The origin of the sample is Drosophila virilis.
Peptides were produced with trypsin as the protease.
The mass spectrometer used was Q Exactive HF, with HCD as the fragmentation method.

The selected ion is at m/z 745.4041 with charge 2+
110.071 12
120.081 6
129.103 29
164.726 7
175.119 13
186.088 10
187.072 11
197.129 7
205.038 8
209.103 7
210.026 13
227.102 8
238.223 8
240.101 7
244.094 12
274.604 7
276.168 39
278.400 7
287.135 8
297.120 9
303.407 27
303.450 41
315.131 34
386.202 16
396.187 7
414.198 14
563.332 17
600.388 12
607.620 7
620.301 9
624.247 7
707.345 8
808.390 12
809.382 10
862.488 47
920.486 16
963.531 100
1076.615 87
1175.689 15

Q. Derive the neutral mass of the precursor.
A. Using (m/z − 1.00728) × 2, the mass is 1488.794 Da.

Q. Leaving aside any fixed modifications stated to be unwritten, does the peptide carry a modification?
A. No modifications to list.

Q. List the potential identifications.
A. AGGEVLTFDQLALR (confident)

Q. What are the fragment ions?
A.
120.081  imm. F
175.119  y1
186.088  b3
187.072  int. GE
244.094  int. DQ
287.135  a4
297.120  b4-H2O
315.131  b4
386.202  a5
396.187  b5-H2O
414.198  b5
600.388  y5
862.488  y7
963.531  y8
1076.615  y9
1175.689  y10

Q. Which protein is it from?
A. Large ribosomal subunit protein eL18 (Dvir\GJ13360, B4LI71), residues 116 to 129.

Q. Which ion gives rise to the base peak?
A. At m/z 963.531: y8, corresponding to the last 8 residues (TFDQLALR), charge 1+.

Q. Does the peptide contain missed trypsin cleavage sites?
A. Count: 0.